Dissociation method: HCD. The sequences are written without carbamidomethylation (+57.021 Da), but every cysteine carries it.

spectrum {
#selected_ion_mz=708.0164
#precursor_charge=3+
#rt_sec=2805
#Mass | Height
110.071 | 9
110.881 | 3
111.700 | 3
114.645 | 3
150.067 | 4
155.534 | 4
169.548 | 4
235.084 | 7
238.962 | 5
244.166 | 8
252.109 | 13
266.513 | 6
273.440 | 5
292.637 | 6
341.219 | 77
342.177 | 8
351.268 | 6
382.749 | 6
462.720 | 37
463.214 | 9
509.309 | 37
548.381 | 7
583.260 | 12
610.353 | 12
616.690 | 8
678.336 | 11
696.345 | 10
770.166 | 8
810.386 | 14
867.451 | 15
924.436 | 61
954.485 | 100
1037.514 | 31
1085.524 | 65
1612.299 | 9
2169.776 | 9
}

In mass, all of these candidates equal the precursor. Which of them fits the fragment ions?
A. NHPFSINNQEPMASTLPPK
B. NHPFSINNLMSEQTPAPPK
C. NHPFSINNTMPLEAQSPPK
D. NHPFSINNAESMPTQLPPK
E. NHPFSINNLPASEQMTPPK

(B)
Ion matches (b and y): 8 for A, 14 for B, 8 for C, 8 for D and 10 for E.

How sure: 99%
Explained peaks: 244.17 y2 +PK, 341.22 y3 +P, 509.31 y5 +PA, 610.35 y6 +T, 867.45 y8 +EQ, 954.49 y9 +S, 1085.52 y10 +M, 252.11 b2 +NH, 583.26 b5 +PFS, 696.35 b6 +I, 810.39 b7 +N, 924.44 b8 +N, 462.72 b8²⁺, 1037.51 b9 +L, 235.08 b2-NH3, 678.34 b6-H2O, 342.18 int(INN), 110.07 imm(H)